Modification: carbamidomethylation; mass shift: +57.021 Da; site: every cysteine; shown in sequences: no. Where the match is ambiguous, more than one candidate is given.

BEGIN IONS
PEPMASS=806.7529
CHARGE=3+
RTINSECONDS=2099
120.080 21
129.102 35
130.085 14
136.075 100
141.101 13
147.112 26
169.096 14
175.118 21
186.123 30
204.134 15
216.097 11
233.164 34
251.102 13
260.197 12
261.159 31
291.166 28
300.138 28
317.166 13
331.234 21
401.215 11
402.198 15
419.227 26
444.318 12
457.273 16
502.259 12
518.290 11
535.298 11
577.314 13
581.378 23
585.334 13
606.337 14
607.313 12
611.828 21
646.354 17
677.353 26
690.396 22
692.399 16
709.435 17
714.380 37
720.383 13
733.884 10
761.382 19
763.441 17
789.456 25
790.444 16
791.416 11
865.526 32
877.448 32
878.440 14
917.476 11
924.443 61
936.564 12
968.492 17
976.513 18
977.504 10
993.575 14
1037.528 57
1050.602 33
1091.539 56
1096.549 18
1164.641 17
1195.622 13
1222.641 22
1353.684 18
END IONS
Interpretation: KSQIQEYVDYNGGAGVQHIALK
Chance of being right: 0.99
Molecular formula: C107H168N30O34 | Matched intensity: 39% | Bonds covered: 17 of 21 | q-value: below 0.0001 | Source protein: 4-hydroxyphenylpyruvate dioxygenase (Hpd, P49429) | Location: 249-270 | Species: Mus musculus | Measured neutral mass: 2417.237 Da | Order not fixed by the main ion series: K1-I4, G15-V16
Ion assignments:
m/z 129.102: y_1-H2O
m/z 130.085: y_1-NH3
m/z 136.075: Y immonium
m/z 147.112: y_1
m/z 260.197: y_2
m/z 331.234: y_3
m/z 444.318: y_4
m/z 457.273: b_4
m/z 581.378: y_5
m/z 585.334: b_5
m/z 709.435: y_6
m/z 714.380: b_6
m/z 865.526: y_8
m/z 877.448: b_7
m/z 936.564: y_9
m/z 976.513: b_8
m/z 993.575: y_10
m/z 1050.602: y_11
m/z 1091.539: b_9
m/z 1164.641: y_12

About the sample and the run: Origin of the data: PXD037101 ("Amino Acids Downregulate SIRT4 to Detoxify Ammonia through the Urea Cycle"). The sample originates from Mus musculus. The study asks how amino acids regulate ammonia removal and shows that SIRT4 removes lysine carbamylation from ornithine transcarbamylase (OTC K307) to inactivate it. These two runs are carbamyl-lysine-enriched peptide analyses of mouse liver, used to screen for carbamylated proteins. Conditions of this sample: material: liver; extract: carbamyl-lysine peptide immunoenrichment. The proteins were cleaved with trypsin. Which instrument and fragmentation? Orbitrap Fusion Lumos and HCD.